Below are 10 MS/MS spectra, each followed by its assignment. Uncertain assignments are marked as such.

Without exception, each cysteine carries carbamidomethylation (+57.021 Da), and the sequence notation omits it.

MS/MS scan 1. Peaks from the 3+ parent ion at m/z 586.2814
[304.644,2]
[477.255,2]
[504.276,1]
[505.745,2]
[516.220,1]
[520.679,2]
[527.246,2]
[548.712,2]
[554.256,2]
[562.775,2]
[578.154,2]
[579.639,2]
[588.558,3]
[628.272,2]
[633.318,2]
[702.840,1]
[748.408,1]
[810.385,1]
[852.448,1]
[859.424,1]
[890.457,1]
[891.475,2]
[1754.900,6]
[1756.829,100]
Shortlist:
  HSQYHVDGSLEK(hib)DR - 40%
  something unlisted - 60%
Ions assigned: 504.276 (y3+) | 516.220 (b4+) | 633.318 (y4+) | 702.840 (y11++) | 810.385 (y13++) | 890.457 (y7+) | 1756.829 (precursor+)

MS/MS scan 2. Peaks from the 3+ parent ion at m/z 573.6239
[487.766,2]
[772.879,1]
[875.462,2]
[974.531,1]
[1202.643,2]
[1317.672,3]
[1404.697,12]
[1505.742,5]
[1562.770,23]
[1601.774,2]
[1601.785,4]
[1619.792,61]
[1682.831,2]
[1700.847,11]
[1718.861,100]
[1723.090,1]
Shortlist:
  VGGTSDVEVNEKK(hib)DR - 45%
  VGGTSDVEVNEK(hib)KDR - 40%
  something unlisted - 15%
The fragments leave the site open.
Protein match: 60 kDa heat shock protein, mitochondrial (Hspd1, P63038) | Protein's organism: Mus musculus
Ions assigned (top candidate): 487.766 (y7++) | 772.879 (b14++) | 875.462 (y6+) | 974.531 (y7+) | 1202.643 (y9+) | 1317.672 (y10+) | 1404.697 (y11+) | 1505.742 (y12+) | 1562.770 (y13+) | 1601.774 (y14-H2O+) | 1619.792 (y14+) | 1718.861 (precursor+)

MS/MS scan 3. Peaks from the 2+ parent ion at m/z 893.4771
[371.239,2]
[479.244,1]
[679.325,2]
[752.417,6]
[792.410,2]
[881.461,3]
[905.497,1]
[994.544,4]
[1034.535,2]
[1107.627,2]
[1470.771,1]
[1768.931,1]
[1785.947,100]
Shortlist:
  K(hib)TYAEILEPFHPVR - 90%
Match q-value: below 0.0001 | Protein match: NADH dehydrogenase [ubiquinone] 1 subunit C2 (Ndufc2, Q9CQ54) | Protein's organism: Mus musculus
Ions assigned: 371.239 (y3+) | 479.244 (b3+) | 679.325 (b5+) | 752.417 (y6+) | 792.410 (b6+) | 881.461 (y7+) | 905.497 (b7+) | 994.544 (y8+) | 1034.535 (b8+) | 1107.627 (y9+) | 1470.771 (y12+) | 1785.947 (precursor+)

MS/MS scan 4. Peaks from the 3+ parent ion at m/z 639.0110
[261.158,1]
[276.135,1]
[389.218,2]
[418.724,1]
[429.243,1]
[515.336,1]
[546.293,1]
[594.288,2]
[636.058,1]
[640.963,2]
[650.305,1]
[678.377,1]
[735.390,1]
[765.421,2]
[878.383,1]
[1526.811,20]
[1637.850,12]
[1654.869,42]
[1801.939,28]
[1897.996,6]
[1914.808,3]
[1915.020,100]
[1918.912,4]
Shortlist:
  IFQGNVHNFEK(hib)NLLR - 35%
  something unlisted - 65%
Ions assigned: 261.158 (b2+) | 276.135 (internal-FQ) | 389.218 (b3+) | 515.336 (y4+) | 678.377 (y10++) | 735.390 (y11++) | 1526.811 (y12+) | 1637.850 (y13-NH3+) | 1654.869 (y13+) | 1801.939 (y14+) | 1915.020 (precursor+)

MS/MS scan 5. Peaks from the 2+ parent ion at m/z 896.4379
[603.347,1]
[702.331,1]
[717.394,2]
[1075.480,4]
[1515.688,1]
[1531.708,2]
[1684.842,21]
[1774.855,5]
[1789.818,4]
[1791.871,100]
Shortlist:
  LFQK(hib)NPEAYSHSER - 40%
  something unlisted - 60%
Ions assigned: 603.347 (b4+) | 702.331 (y11++) | 717.394 (b5+) | 1075.480 (y9+) | 1531.708 (y12+) | 1791.871 (precursor+)

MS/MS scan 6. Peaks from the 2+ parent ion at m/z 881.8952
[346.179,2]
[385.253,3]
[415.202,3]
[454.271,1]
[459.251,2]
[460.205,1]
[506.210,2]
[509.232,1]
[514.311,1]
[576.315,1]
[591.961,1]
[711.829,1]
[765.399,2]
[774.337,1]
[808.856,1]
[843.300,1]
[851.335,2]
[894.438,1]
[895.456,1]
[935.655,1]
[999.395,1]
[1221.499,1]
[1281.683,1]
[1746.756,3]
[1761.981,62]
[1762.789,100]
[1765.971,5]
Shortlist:
  MK(hib)CFSEENHEPLR - 40%
  something unlisted - 60%
Ions assigned: 346.179 (b2+) | 385.253 (y3+) | 506.210 (b3+) | 765.399 (y6+) | 851.335 (b6-H2O+) | 894.438 (y7+) | 1762.789 (precursor+)

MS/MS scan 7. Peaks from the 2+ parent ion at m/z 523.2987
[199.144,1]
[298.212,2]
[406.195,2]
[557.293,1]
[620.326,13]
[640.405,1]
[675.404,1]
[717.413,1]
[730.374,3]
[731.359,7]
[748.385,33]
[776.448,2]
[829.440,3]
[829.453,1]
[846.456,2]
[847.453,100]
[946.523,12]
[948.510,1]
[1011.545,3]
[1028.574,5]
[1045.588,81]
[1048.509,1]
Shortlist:
  VVVQK(hib)DSGK - 90%
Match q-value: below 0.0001
Ions assigned: 199.144 (b2+) | 298.212 (b3+) | 406.195 (y4+) | 557.293 (internal-VQK(hib)D) | 620.326 (y5+) | 640.405 (b5+) | 730.374 (y6-H2O+) | 731.359 (y6-NH3+) | 748.385 (y6+) | 829.440 (y7-H2O+) | 847.453 (y7+) | 946.523 (y8+) | 1045.588 (precursor+)

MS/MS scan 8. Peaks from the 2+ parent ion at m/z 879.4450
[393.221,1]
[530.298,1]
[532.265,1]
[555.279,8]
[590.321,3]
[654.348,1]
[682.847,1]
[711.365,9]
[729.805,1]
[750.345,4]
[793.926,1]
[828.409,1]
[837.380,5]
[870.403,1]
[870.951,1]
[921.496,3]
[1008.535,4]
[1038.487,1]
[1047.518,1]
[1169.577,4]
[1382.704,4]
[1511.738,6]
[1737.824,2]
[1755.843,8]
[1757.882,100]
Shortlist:
  FVEK(hib)CSPIGVYTSGK - 90%
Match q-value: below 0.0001 | Protein match: DNA replication licensing factor MCM5 (Mcm5, P49718) | Protein's organism: Mus musculus
Ions assigned: 530.298 (internal-PIGVY) | 555.279 (y5+) | 590.321 (b4+) | 654.348 (y6+) | 682.847 (y12-H2O++) | 711.365 (y7+) | 750.345 (b5+) | 837.380 (b6+) | 921.496 (y9+) | 1008.535 (y10+) | 1047.518 (b8+) | 1382.704 (y12+) | 1511.738 (y13+) | 1757.882 (precursor+)

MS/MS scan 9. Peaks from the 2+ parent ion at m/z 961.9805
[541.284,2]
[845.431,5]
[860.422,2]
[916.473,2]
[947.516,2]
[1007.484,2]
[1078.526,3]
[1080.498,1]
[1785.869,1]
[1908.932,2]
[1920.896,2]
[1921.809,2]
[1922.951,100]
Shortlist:
  K(lac)LGESCIFAPANVTSEK - 35%
  something unlisted - 65%
Ions assigned: 845.431 (y8+) | 860.422 (b7+) | 916.473 (y9+) | 1007.484 (b8+) | 1078.526 (b9+) | 1922.951 (precursor+)

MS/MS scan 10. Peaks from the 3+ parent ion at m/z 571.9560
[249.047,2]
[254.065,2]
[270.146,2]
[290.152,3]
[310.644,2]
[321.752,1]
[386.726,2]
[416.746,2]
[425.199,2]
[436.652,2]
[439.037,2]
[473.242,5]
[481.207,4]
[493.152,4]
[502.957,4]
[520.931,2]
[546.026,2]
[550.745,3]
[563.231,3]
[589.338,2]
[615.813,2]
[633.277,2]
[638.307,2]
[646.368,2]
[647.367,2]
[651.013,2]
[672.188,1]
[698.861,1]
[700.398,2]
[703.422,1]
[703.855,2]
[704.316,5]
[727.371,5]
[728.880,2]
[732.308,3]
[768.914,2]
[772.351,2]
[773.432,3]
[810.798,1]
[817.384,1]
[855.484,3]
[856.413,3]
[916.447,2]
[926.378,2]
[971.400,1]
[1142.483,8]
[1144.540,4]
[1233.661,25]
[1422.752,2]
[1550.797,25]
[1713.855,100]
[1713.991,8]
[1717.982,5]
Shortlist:
  YPGYPPEHAIAEK(hib)R - 35%
  something unlisted - 65%
Ions assigned: 290.152 (a3+) | 481.207 (b4+) | 589.338 (y4+) | 698.861 (y11++) | 727.371 (y12++) | 1233.661 (y10+) | 1550.797 (y13+) | 1713.855 (precursor+)

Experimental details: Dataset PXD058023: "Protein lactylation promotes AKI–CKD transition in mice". Sample from Mus musculus. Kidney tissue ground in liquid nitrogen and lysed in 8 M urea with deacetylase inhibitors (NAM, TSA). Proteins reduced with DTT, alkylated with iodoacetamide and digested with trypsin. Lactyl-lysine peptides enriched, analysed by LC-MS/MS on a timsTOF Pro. Digest: trypsin. The measurements were made on timsTOF Pro. The software merged each recognised isotope cluster into one peak at charge 1.